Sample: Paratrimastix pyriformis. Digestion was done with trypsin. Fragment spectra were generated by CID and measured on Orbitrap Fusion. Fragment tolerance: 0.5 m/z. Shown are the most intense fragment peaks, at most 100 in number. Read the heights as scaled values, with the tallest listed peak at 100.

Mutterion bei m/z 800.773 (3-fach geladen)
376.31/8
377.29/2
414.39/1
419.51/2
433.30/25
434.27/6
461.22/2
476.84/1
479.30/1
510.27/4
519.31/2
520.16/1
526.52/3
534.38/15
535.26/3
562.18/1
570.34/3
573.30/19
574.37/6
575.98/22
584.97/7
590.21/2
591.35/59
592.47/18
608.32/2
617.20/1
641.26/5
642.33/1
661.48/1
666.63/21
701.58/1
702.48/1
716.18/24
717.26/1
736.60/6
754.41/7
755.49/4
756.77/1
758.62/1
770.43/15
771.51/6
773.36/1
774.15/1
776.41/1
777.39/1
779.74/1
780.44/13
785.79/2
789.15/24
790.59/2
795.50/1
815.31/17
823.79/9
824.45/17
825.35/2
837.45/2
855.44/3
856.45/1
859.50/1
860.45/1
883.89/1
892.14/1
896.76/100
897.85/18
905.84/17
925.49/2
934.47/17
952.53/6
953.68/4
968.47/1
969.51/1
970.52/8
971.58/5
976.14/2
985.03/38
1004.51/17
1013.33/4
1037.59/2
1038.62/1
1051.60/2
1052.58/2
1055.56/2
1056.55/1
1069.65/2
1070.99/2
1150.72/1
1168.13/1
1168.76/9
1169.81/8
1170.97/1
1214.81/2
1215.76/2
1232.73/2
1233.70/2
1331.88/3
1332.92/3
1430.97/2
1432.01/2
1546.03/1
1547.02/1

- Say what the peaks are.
  y1+ +K(tmt) at 376.31 | y2+ +G at 433.30 | y3+ +T at 534.38 | y4+ +G at 591.35 | y5+ +Y at 754.41 | y6+ +T at 855.44 | y7+ +D at 970.52 | b4+ at 570.34 | b6+ +AE at 770.43 | b9+ +PTS at 1055.56 | b10+ +I at 1168.76 | b10++ at 584.97 | b11+ +Y at 1331.88 | b11++ at 666.63 | b12+ +V at 1430.97 | b12++ at 716.18 | b14++ +DT at 823.79 | b15++ +Y at 905.84 | b16++ +G at 934.47 | y4-H2O+ at 573.30 | y7-H2O+ at 952.53 | b9-H2O+ at 1037.59 | b9-H2O++ at 519.31 | b10-H2O++ at 575.98 | b15-H2O++ at 896.76 | b18-H2O++ or b18-NH3++ at 1004.51 | y1+ 13C at 377.29 | y2+ 13C at 434.27 | y4+ 13C at 592.47 | y5+ 13C at 755.49 | b6+ 13C at 771.51 | y6+ 13C at 856.45 | y7-H2O+ 13C at 953.68 | y7+ 13C at 971.58 | b9-H2O+ 13C at 1038.62 | b9+ 13C at 1056.55 | b10+ 13C at 1169.81 | b11+ 13C at 1332.92 | b12+ 13C at 1432.01

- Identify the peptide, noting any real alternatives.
  (tmt)-AIGVAEPTSIYVDTYGTGK(tmt) - secure

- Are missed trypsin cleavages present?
  No.

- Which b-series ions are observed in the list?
  b4, b6, b9, b10, b11, b12, b14, b15 and b16.